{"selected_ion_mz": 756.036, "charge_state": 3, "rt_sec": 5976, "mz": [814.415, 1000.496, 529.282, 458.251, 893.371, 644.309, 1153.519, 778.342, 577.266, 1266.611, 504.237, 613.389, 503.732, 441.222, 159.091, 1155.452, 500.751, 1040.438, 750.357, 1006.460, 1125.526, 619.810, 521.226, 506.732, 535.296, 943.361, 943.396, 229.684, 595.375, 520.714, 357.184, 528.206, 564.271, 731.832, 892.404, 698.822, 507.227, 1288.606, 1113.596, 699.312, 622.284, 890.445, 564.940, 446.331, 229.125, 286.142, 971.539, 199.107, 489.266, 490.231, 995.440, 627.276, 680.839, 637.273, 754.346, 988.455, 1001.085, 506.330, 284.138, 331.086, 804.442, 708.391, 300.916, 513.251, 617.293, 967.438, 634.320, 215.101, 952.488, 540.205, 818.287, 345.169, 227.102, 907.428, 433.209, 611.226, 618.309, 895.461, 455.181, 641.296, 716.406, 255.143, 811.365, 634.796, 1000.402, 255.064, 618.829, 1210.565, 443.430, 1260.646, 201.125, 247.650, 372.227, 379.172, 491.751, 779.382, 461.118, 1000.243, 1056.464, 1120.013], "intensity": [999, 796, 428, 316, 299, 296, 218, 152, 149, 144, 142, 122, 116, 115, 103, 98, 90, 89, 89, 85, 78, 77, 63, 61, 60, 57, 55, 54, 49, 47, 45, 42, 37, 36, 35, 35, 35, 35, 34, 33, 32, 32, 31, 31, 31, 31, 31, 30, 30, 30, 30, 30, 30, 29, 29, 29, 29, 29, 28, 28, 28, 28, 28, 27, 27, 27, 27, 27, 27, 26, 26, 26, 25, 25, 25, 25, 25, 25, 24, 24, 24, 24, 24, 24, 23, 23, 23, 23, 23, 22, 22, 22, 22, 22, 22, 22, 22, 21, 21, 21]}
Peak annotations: 458.251 (y3); 529.282 (y4); 644.309 (y5); 814.415 (y7); 1000.496 (y8); 500.751 (y8++); 1260.646 (y10); 641.296 (b5); 778.342 (b6); 1006.460 (b8); 503.732 (b8++); 1153.519 (b9); 577.266 (b9++); 1266.611 (b10); 441.222 (y3-NH3); 491.751 (y8-H2O++); 988.455 (b8-H2O); 1125.526 (a9); 750.357 (prec-NH3+++); 199.107 (internal PE-CO); 227.102 (internal PE); 284.138 (internal PW); 489.266 (internal LDFI); 528.206 (internal PEWD); 159.091 (Imm-W); 504.237 (b8++ M+1)
Best match: IPEWDHLDFIWGLDAPWR (secure)
Monoisotopic mass: 2265.1007 Da | Matched intensity: 62%

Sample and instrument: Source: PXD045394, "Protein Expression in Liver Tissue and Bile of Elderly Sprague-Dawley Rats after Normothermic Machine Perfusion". The sample was sourced from Rattus norvegicus. Recorded for this sample: strain: Sprague-Dawley; material: liver tissue. Digestion of the proteins employed trypsin. The mass spectrometer was impact II.